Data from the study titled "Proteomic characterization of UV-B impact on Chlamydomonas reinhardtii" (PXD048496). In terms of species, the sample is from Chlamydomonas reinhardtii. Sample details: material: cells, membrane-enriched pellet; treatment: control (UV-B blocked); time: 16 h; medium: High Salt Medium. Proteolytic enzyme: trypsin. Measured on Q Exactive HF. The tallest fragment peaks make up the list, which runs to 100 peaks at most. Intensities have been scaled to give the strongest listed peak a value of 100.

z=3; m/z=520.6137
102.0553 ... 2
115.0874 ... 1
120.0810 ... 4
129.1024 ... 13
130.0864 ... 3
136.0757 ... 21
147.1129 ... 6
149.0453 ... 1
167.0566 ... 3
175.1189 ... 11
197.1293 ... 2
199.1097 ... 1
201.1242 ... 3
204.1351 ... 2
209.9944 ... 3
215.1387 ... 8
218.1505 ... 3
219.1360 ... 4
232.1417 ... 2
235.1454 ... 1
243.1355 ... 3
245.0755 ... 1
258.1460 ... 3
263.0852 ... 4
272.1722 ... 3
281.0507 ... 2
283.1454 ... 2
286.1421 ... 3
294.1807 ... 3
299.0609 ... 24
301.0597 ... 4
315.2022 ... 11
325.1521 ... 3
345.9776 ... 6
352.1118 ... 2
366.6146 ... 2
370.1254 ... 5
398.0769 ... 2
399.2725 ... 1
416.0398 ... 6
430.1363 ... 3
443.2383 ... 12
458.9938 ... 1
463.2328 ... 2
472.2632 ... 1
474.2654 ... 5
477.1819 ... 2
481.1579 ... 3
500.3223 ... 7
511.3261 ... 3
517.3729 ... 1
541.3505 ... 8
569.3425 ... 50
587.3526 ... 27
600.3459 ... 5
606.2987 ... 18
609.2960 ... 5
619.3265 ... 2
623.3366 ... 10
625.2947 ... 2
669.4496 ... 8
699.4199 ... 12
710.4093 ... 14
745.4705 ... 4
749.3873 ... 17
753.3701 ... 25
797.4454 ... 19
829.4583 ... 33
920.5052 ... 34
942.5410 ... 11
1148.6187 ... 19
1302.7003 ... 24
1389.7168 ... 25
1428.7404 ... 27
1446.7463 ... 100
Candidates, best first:
1) LGSGPLDQYQAVRR (0.98)
Modifications: none
Molecular formula: C67H110N22O21
Calculated mass: 1558.8216 Da
Error: -1.5 ppm
Intensity explained: 38%
Bond coverage: 7 of 13
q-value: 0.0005
Organism: Chlamydomonas reinhardtii
Annotation:
m/z 1446.7463: y(13)
m/z 920.5052: y(7)
m/z 1428.7404: y(13)-H2O
m/z 1389.7168: y(12)
m/z 1302.7003: y(11)
m/z 136.0757: immonium Y
m/z 1148.6187: y(9)
m/z 175.1189: y(1)
m/z 623.3366: y(10)++
m/z 258.1460: b(3)